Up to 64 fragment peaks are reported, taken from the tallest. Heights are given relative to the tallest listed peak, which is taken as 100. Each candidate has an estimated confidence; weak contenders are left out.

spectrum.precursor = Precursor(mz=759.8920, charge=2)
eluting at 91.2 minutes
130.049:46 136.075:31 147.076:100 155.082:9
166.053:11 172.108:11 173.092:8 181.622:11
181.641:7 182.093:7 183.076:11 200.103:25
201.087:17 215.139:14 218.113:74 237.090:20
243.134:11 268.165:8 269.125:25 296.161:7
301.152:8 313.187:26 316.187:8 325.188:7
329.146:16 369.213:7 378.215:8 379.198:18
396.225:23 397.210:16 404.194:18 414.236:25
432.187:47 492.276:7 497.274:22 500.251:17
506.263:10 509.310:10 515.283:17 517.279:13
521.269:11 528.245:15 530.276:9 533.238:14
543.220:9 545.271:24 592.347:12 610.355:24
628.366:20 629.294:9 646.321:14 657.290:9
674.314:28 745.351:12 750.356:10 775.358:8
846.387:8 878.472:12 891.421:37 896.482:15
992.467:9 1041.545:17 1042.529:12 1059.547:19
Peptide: QAITLTPGNYIEAQ
Probability: 99%
PTMs: none
Molecular formula: C67H107N17O23
Matched intensity: 69%
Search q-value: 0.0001
From protein: Photosystem I assembly protein Ycf3 (ycf3, P61843)
Neutral mass: 1517.769 Da
Termini: one end was not made by the enzyme
Residues whose order the peaks leave open: Q1-A2, P7-N9, I11-E12
Interpreted peaks: 147.076 y1, 218.113 y2, 891.421 y8, 992.467 y9, 200.103 b2, 313.187 b3, 414.236 b4, 628.366 b6, 896.482 b9, 1059.547 b10, 130.049 y1-17, 201.087 y2-17, 329.146 y3-18, 182.093 b2-18, 183.076 b2-17, 296.161 b3-17, 396.225 b4-18, 397.210 b4-17, 509.310 b5-18, 610.355 b6-18, 878.472 b9-18, 1041.545 b10-18, 1042.529 b10-17, 172.108 a2, 155.082 int. PG, 215.139 int. IT, 243.134 int. IE, 269.125 int. PGN, 316.187 int. TLT, 369.213 int. LTPG, 432.187 int. PGNY, 545.271 int. PGNYI, 674.314 int. PGNYIE, 136.075 Imm-Y

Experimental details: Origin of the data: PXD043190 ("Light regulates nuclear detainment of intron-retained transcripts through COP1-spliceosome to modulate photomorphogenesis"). Sample organism: Arabidopsis thaliana. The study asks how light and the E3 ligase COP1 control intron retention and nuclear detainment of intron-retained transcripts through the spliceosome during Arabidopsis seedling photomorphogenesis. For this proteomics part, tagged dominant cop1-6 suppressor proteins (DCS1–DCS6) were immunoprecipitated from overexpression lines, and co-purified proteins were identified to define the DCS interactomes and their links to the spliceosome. Sample conditions: genotype: DCS1 overexpression (YFP tag); treatment: immunoprecipitation bait DCS1 (YFP tag). The proteins underwent trypsin digestion. The measurements used Orbitrap Fusion as the mass spectrometer and HCD for fragmentation.